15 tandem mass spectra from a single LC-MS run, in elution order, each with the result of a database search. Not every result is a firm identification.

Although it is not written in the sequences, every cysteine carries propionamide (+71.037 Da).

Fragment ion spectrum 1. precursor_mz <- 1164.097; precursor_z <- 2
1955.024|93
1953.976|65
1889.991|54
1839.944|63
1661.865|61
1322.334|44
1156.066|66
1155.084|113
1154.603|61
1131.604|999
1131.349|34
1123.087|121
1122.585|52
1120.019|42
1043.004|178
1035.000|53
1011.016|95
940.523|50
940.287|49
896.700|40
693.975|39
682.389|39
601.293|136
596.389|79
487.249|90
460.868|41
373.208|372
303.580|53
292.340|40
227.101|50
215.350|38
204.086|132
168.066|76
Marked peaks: y3 (373.208); y4 (487.249); y5 (601.293); y17^2 (1043.004); b5 (596.389); b15 (1839.944); b16 (1953.976); b16-CH4SO (1889.991); p-CH4SO^2 (1131.604); p-H2O^2 (1154.603); p-NH3^2 (1155.084)
Proposed peptide: IKPTRPIGLFM(+15.99)YYENNPEK picked at isotope +1 (probable)
Matched intensity: 63%
Backbone bonds with an ion: 5 of 18
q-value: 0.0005
Protein's organism: Bos taurus

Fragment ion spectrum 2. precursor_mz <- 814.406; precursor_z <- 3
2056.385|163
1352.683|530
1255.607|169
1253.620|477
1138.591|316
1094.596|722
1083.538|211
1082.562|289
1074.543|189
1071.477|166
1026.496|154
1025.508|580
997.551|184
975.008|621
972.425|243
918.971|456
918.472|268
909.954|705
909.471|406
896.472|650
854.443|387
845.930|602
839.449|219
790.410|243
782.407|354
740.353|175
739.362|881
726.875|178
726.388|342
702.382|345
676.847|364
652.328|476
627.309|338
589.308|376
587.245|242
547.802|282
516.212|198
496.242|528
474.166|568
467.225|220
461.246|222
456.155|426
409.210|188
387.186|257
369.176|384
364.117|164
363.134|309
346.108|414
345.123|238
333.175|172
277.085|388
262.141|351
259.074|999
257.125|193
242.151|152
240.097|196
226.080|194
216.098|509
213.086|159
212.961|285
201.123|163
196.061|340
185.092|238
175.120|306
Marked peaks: y1 (175.120); y4 (461.246); y5 (589.308); y6 (702.382); y7 (839.449); y8 (896.472); y9 (1025.508); y10 (1138.591); y11 (1253.620); y11^2 (627.309); y12 (1352.683); y12^2 (676.847); y13^2 (726.388); y14^2 (790.410); y15^2 (854.443); y16^2 (918.472); y17^2 (975.008); y19^2 (1082.562); b2 (277.085); b3 (364.117); y15-NH3^2 (845.930); y16-H2O^2 (909.471); y16-NH3^2 (909.954); b2-CH4SO (213.086); b2-H2O (259.074); b3-H2O (346.108); b4-H2O (474.166); b5-H2O (587.245); b8-NH3 (972.425); b9-NH3 (1071.477); SQ internal (216.098); QI internal (242.151); QQ internal (257.125); M(+15.99)SQ-H2O internal (345.123); M(+15.99)SQ internal (363.134); y16^2 isotope (918.971)
Proposed peptide: EM(+15.99)SQIQQQVVDLEGHLQSAQR picked at isotope +1 (secure)
Matched intensity: 62%
Backbone bonds with an ion: 17 of 20
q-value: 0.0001
Protein's organism: Bos taurus

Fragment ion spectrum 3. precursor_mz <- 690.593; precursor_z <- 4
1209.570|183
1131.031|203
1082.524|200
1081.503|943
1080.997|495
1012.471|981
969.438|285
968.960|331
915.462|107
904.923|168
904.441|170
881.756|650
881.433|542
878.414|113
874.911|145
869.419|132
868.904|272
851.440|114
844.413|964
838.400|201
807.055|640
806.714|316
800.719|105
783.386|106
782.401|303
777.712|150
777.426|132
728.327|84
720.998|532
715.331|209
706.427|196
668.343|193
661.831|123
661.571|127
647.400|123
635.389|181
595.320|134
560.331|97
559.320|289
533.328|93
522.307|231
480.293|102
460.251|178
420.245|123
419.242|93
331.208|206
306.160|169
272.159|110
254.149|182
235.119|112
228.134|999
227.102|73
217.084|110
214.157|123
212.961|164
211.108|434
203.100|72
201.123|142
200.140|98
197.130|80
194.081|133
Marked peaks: y3 (331.208); y4 (460.251); y5 (559.320); y7 (777.426); y11^2 (668.343); y13^2 (782.401); y15^2 (904.441); y16^2 (968.960); y17^2 (1012.471); y18^2 (1080.997); y18^3 (720.998); y20^3 (777.712); y21^2 (1209.570); y21^3 (806.714); y22^3 (844.413); b2 (228.134); b2-NH3 (211.108); b15-NH3^2 (868.904); a2 (200.140); IS internal (201.123); SE internal (217.084); ISA-H2O internal (254.149); ISA internal (272.159); y21^3 isotope (807.055); y18^2 isotope (1081.503)
Proposed peptide: VQISAVHSEEDIDRCVEAFVEVGR picked at isotope +1 (secure)
Matched intensity: 61%
Backbone bonds with an ion: 13 of 23
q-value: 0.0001
Protein's organism: Bos taurus

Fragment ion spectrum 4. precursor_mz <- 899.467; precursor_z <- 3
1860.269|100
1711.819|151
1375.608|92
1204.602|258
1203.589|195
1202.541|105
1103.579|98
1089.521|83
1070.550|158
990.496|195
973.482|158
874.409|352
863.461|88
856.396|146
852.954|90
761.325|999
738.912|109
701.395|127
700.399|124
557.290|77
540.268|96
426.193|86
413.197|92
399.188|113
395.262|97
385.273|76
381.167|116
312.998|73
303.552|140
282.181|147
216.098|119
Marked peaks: y6 (761.325); y6^2 (381.167); y7 (874.409); y8 (973.482); y10 (1202.541); y16 (1711.819); y16^2 (856.396); b2 (216.098); b5 (557.290); b4-H2O (426.193); b5-NH3 (540.268); b15-NH3^2 (738.912); b17-H2O^2 (852.954)
Proposed peptide: QSDILSVLKPAVGNANDVIPECADR picked at isotope +1 (probable)
Matched intensity: 54%
Backbone bonds with an ion: 7 of 24
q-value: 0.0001
Protein's organism: Bos taurus

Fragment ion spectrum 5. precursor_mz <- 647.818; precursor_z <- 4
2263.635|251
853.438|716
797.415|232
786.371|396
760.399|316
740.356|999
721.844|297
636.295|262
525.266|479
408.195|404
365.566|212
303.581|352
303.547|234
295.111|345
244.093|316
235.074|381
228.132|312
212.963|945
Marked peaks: y4 (525.266); y6 (740.356); y7 (853.438); b2 (295.111); b3 (408.195); b14^2 (786.371); y5-NH3 (636.295); IN internal (228.132); NE internal (244.093)
Proposed peptide: M(+15.99)FLGDNAHLSIINEYLSQSYQK picked at isotope +1 (probable)
Matched intensity: 57%
Backbone bonds with an ion: 6 of 21
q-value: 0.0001
Protein's organism: Bos taurus

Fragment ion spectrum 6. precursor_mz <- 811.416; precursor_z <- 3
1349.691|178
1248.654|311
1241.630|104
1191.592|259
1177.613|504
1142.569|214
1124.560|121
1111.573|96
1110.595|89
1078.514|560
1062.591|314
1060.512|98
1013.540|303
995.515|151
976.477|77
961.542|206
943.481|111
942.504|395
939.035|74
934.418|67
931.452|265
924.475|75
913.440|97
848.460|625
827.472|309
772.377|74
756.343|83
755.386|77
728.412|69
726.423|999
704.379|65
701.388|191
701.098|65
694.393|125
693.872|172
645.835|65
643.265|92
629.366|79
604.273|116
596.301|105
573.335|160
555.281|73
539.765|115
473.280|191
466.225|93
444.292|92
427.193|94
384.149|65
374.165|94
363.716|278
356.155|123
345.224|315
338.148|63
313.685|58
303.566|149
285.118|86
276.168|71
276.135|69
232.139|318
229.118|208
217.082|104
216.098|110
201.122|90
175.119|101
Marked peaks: y1 (175.119); y2 (232.139); y3 (345.224); y4 (473.280); y6 (629.366); y7 (726.423); y7^2 (363.716); y8 (827.472); y9 (942.504); y10 (1013.540); y11 (1142.569); y12 (1241.630); b5 (555.281); b9 (931.452); b9^2 (466.225); b10 (1078.514); b10^2 (539.765); b11 (1191.592); b11^2 (596.301); b12^2 (645.835); y9-H2O (924.475); y10-H2O (995.515); y11-H2O (1124.560); b7-H2O (755.386); b7-NH3 (756.343); b9-H2O (913.440); b10-H2O (1060.512); VE-CO internal (201.122); DT internal (217.082); VE internal (229.118)
Proposed peptide: APASK(+100.02)AFTGFIVEADTPGVQIGR (favoured)

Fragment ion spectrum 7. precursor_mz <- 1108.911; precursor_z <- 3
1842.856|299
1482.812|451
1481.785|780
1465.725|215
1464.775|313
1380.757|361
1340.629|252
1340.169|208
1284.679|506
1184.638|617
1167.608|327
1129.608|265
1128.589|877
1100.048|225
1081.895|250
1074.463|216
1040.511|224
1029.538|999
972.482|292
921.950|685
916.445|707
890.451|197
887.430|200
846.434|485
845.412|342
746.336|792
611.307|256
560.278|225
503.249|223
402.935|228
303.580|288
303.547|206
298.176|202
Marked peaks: y4 (503.249); y5 (560.278); y7 (746.336); y8 (845.412); y9 (916.445); y10 (1029.538); y11 (1128.589); y13 (1284.679); y19^2 (921.950); y20^2 (972.482); b7 (846.434); b10 (1184.638); b12 (1380.757); b13 (1481.785); b10-NH3 (1167.608); b13-NH3 (1464.775); b20-NH3^2 (1040.511); PVT internal (298.176)
Proposed peptide: QGLYDRLPQLPVTPGM(+15.99)EGAGVVIAVGEGVNDR picked at isotope +1 (favoured) / QGLYDRLPQLPVTP(+15.99)GMEGAGVVIAVGEGVNDR picked at isotope +1 (outside chance)
The fragments leave the site open.
Protein's organism: Bos taurus

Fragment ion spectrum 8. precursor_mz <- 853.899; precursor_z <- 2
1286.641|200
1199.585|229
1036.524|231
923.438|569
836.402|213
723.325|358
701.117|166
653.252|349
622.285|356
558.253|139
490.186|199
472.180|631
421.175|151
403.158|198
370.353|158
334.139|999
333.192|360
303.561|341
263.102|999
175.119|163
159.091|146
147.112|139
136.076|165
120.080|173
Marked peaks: y1 (147.112); y2 (333.192); y5 (622.285); y6 (723.325); y7 (836.402); y8 (923.438); y9 (1036.524); y10 (1199.585); y11 (1286.641); b2 (263.102); b3 (334.139); b4 (421.175); b4-H2O (403.158); b5-H2O (490.186); b6-H2O (653.252); immonium Y (136.076); immonium W (159.091)
Proposed peptide: (+27.99)-YAASSYLSLTSSDWK (probable)
Matched intensity: 77%
Backbone bonds with an ion: 11 of 14
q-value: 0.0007

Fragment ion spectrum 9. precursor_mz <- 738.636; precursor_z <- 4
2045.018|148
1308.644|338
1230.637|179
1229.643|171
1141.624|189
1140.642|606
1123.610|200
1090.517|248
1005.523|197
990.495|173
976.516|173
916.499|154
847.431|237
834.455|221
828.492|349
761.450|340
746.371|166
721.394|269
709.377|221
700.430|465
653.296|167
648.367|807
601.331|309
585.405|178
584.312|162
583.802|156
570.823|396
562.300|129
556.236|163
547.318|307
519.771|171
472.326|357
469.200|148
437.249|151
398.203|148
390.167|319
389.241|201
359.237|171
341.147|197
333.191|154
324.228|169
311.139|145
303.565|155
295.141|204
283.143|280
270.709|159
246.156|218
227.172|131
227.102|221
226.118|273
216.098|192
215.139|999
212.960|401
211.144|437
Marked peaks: y2 (246.156); y3 (359.237); y4 (472.326); y5 (585.405); y6 (700.430); y7 (828.492); y10 (1140.642); y10^2 (570.823); b2 (311.139); b5 (653.296); b11 (1308.644); y10-NH3 (1123.610); y10-NH3^2 (562.300); a2 (283.143); PEY internal (390.167); PSQQD internal (556.236)
Proposed peptide: YFLDNLDKLGEPEYIPSQQDILLAR picked at isotope +1 (probable)
Matched intensity: 32%
Backbone bonds with an ion: 10 of 24
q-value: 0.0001
Protein's organism: Bos taurus

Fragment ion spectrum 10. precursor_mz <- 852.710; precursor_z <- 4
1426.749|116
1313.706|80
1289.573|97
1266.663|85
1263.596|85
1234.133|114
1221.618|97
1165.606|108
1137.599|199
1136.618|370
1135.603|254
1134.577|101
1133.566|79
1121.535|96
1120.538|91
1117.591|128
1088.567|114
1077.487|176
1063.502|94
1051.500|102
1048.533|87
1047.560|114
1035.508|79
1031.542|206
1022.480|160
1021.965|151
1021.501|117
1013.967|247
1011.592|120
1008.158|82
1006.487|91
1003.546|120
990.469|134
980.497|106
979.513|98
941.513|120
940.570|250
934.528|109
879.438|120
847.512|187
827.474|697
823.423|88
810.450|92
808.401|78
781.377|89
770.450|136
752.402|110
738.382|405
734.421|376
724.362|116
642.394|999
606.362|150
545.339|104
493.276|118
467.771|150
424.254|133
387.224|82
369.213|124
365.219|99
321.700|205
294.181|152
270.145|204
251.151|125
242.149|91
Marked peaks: y5 (545.339); y6 (642.394); y6^2 (321.700); y7 (770.450); y8 (827.474); y9 (940.570); y10 (1011.592); y12 (1313.706); y20^2 (1031.542); y22^2 (1136.618); b2 (251.151); b4 (493.276); b5 (606.362); b6 (734.421); b7 (847.512); b7^2 (424.254); b8 (934.528); b8^2 (467.771); b10 (1135.603); b16^2 (823.423); b18^2 (941.513); b20^2 (1047.560); b21^2 (1134.577); b23^2 (1234.133); y8-NH3 (810.450); b9-H2O (1003.546); b10-H2O (1117.591); LQ internal (242.149)
Proposed peptide: HLLELQLSSNPLGDAGVHVLCQALGQPGTVLR picked at isotope +1 (secure)
Matched intensity: 56%
Backbone bonds with an ion: 18 of 31
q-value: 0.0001
Protein's organism: Bos taurus

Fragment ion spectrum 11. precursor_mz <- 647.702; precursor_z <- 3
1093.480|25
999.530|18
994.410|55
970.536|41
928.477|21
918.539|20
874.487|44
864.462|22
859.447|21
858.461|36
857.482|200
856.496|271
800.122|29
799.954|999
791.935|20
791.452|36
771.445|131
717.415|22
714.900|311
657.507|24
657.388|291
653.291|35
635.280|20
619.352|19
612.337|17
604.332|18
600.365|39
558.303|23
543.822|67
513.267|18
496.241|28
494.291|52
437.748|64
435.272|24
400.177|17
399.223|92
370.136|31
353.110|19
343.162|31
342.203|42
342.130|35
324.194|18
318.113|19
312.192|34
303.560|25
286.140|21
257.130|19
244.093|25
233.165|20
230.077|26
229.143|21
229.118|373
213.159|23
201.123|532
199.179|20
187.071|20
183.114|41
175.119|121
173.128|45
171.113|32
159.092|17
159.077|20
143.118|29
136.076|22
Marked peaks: y1 (175.119); y3 (435.272); y7 (874.487); y7^2 (437.748); y8^2 (494.291); y9^2 (543.822); y10^2 (600.365); y11^2 (657.388); y12^2 (714.900); y13^2 (771.445); y14^2 (799.954); y15^2 (856.496); b2 (229.118); b3 (342.203); b4 (399.223); b3-H2O (324.194); a2 (201.123); IG-CO internal (143.118); IG internal (171.113); LV internal (213.159); DN internal (230.077); GID internal (286.140); IDN internal (343.162)
Proposed peptide: DLIGIDNLVIPGREFIR picked at isotope +1 (probable)
Matched intensity: 75%
Backbone bonds with an ion: 11 of 16

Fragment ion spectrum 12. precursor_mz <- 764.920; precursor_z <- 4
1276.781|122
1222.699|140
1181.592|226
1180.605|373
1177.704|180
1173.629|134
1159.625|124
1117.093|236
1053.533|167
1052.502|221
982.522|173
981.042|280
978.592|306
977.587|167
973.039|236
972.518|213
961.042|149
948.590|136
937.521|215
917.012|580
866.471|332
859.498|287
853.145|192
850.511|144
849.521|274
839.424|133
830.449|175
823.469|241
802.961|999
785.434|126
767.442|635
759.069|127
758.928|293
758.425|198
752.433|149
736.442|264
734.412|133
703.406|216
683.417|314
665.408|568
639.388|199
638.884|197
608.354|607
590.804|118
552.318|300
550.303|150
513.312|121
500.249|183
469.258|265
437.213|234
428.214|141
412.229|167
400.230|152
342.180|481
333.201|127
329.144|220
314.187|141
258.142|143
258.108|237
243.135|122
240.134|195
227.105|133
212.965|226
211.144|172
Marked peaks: y3 (412.229); y5 (608.354); y6 (736.442); y7 (849.521); y8 (948.590); y10 (1177.704); y11 (1276.781); y11^2 (638.884); y12^2 (703.406); y13^2 (767.442); y14^2 (802.961); y15^2 (859.498); y16^2 (917.012); y17^2 (981.042); y20^2 (1117.093); y21^2 (1173.629); b5 (500.249); b8 (823.469); y2-NH3 (258.142); y13-H2O^2 (758.425); y13-NH3^2 (758.928); y15-H2O^2 (850.511); y17-NH3^2 (972.518); PL internal (211.144); QE internal (258.108); AQE internal (329.144); PPF internal (342.180); AQDL internal (428.214); PPFPL internal (552.318); y11^2 isotope (639.388)
Proposed peptide: ASPPFPLISNAQDLAQEVQTVLKPVHQK picked at isotope +1 (secure)
Matched intensity: 56%
Backbone bonds with an ion: 16 of 27
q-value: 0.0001
Protein's organism: Bos taurus

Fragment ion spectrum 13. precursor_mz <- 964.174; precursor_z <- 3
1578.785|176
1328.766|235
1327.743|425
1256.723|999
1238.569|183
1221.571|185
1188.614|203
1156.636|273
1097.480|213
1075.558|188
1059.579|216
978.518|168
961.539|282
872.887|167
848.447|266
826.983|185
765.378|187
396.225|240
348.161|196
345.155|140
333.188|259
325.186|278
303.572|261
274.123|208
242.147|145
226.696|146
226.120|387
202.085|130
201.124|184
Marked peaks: y3 (333.188); y8 (848.447); y9 (961.539); y12 (1256.723); y13 (1327.743); b2 (274.123); b10-H2O (1221.571); PQV internal (325.186); PQVA internal (396.225)
Proposed peptide: VCPSN(+0.98)NIIYYPQVAPVVITLVSDGTR (outside chance) / VCPSNN(+0.98)IIYYPQVAPVVITLVSDGTR (outside chance) / VCPSNNIIYYPQVAPVVITLVSDGTR picked at isotope +1 (outside chance) / VCPSNNIIYYPQ(+0.98)VAPVVITLVSDGTR (outside chance)
Deamidation and a 13C precursor both add about 1 Da.

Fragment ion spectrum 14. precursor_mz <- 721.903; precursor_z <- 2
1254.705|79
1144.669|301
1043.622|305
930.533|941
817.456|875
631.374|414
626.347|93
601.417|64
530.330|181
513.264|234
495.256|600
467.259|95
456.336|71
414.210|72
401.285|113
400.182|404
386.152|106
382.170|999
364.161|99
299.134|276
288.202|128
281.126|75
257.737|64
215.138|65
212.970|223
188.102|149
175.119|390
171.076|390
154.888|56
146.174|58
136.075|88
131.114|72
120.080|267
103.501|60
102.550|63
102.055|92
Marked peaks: y1 (175.119); y2 (288.202); y3 (401.285); y4 (530.330); y5 (631.374); y6 (817.456); y7 (930.533); y8 (1043.622); y9 (1144.669); b2 (171.076); b3 (299.134); b4 (400.182); b5 (513.264); b6 (626.347); y10-H2O (1254.705); b3-H2O (281.126); b4-H2O (382.170); b5-H2O (495.256); TL internal (215.138); immonium E (102.055)
Proposed peptide: (+27.99)-AAQTLLWTELIR (probable)
Matched intensity: 81%
Backbone bonds with an ion: 10 of 11
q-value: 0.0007
Protein's organism: Bos taurus

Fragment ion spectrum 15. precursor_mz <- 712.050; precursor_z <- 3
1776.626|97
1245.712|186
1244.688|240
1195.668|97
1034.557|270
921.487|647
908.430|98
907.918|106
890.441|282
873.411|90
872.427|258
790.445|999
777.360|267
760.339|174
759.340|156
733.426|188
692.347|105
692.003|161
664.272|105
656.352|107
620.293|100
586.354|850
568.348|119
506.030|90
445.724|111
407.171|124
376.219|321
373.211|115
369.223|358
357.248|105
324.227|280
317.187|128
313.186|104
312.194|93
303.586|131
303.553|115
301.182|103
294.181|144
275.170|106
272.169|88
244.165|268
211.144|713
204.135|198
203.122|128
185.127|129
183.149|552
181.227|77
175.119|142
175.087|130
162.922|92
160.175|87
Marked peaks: y2 (204.135); y3 (275.170); y4 (376.219); y6 (586.354); y7 (733.426); y8 (790.445); y9 (921.487); y10 (1034.557); b5 (664.272); b6 (777.360); b7 (890.441); y6-H2O (568.348); b6-H2O (759.340); b6-NH3 (760.339); b7-H2O (872.427); b7-NH3 (873.411); LP-CO internal (183.149); LP internal (211.144); PLT-H2O internal (294.181); PLT internal (312.194); ILP internal (324.227); FGW(+15.99) internal (407.171)
Proposed peptide: QEFGW(+15.99)ILPLLMGFPLTAGK (favoured)

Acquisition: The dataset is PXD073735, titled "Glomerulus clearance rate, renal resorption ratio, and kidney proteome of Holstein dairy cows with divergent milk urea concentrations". The sample under study is from Bos taurus. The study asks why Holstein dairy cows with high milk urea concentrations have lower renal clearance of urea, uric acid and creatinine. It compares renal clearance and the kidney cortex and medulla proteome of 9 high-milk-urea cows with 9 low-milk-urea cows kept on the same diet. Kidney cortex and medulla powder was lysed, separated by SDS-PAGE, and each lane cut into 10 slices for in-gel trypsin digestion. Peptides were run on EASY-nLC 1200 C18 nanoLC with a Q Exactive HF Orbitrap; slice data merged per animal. The sample: strain: German Holstein; material: kidney cortex and medulla; medium: total mixed ration, 15% crude protein. The peptides come from proteins digested with trypsin. The spectra were recorded on Q Exactive HF.